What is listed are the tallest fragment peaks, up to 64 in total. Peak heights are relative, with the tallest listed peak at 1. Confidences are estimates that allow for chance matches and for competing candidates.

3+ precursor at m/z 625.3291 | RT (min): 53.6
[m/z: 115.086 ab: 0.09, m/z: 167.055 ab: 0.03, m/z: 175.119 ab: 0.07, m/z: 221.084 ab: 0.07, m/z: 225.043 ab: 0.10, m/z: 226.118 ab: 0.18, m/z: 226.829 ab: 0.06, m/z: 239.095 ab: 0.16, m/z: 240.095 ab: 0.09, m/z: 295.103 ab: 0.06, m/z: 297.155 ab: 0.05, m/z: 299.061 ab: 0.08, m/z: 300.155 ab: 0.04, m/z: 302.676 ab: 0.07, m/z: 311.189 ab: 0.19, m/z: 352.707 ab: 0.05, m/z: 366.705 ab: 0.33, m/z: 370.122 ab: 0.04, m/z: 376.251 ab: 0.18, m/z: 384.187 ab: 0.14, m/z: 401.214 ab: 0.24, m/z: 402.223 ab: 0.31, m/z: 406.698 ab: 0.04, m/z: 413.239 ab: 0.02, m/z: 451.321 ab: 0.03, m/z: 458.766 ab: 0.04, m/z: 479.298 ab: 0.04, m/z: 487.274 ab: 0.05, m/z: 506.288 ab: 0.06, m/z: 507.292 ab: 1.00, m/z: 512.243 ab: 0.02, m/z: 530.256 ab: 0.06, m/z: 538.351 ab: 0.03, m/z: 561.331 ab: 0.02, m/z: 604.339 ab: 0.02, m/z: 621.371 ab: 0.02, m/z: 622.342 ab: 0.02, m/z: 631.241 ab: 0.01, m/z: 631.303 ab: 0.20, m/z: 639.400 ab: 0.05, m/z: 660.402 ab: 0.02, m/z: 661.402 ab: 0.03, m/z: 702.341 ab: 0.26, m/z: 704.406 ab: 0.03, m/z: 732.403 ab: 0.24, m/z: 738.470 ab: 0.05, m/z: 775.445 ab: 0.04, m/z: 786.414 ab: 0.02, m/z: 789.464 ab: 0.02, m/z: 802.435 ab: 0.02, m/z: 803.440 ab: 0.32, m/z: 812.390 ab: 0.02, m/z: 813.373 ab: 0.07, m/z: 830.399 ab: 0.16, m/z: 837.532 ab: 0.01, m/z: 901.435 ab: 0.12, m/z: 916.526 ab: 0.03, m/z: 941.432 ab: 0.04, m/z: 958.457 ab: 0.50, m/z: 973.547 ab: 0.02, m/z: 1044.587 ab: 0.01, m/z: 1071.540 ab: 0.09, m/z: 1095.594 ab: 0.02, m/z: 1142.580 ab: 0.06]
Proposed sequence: (tmtpro)-AMPQALGAQATEPER [99%]
PTMs: a TMTpro tag on the N-terminus; Elemental formula: C73[13C]7H133N21[15N]2O26S; Precursor error: -1.8 ppm; Matched intensity: 65%; Observed mass: 1872.965 Da; Specificity: one end was not made by the enzyme; Residues whose order the peaks leave open: P13-E14
What each peak is: 175.119 -> y1, 226.118 -> internal PQ, 297.155 -> internal PQA, 376.251 -> b1, 384.187 -> y3-NH3, 401.214 -> y3, 406.698 -> y7-H2O²⁺, 479.298 -> a2, 507.292 -> b2, 512.243 -> y4-H2O, 530.256 -> y4, 604.339 -> b3, 631.303 -> y5, 702.341 -> y6, 704.406 -> a4, 732.403 -> b4, 775.445 -> a5, 786.414 -> b5-NH3, 803.440 -> b5, 812.390 -> y7-H2O, 813.373 -> y7-NH3, 830.399 -> y7, 901.435 -> y8, 916.526 -> b6, 941.432 -> y9-NH3, 958.457 -> y9, 973.547 -> b7, 1044.587 -> b8, 1071.540 -> y10, 1142.580 -> y11

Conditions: The sample was digested using trypsin. MS/MS acquired on Orbitrap Fusion Lumos.